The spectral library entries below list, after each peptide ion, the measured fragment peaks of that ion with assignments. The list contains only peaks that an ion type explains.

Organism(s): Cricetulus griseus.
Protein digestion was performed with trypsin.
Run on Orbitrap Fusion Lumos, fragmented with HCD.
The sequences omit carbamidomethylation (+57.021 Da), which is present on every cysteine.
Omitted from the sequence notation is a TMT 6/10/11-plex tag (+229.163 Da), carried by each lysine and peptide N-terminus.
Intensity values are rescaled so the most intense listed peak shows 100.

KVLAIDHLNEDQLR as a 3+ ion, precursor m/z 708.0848
175.119:19 = y1
230.170:100 = cleaved tag
294.218:9 = b1^2+
343.753:11 = b2^2+
400.295:24 = b3^2+
416.262:19 = y3
435.813:18 = b4^2+
549.869:50 = b6^2+
587.429:8 = b1
618.398:17 = b7^2+
774.375:23 = y6
870.619:8 = b4
887.459:19 = y7
1024.518:27 = y8
1098.730:18 = b6
1139.545:9 = y9
Estimated confidence: 0.99